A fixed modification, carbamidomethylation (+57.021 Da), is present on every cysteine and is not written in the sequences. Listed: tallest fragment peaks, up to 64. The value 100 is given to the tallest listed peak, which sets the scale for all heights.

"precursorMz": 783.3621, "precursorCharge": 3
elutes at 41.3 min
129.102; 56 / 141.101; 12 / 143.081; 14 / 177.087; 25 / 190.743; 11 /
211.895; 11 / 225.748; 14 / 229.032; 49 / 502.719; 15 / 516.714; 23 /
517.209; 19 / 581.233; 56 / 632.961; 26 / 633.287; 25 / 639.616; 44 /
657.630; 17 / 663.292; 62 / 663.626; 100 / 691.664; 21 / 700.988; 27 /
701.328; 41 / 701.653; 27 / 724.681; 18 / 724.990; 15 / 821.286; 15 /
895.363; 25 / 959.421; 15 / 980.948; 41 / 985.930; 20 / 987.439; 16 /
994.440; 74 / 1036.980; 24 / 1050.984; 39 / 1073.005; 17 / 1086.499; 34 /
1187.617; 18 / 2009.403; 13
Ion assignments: y2 (177.09), y11 (1187.62), b7 (895.36), b8++ (516.71), b9++ (581.23), b16++ (994.44), b17++ (1050.98), b18++ (1086.50), b16-NH3++ (985.93)
Leading candidate: KCFSEENHEPLRTQCALAAS
Assignment confidence: 0.90
Other candidates: none
Modified residues: only the fixed ones | Bond coverage: 6 of 19 | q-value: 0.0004 | From protein: Vacuolar protein sorting-associated protein 35 (VPS35, Q96QK1) | Protein positions: 639-658 | Residues whose order the peaks leave open: K1-N7, P10-A16, A19-S20

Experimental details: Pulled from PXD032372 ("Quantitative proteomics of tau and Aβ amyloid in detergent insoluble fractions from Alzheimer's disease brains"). The material is from Homo sapiens. The sample: material: frontal cortex; clinical group: Alzheimer's disease. Protease for the digest: Lys-N. MS/MS on Orbitrap Eclipse, fragmentation by HCD.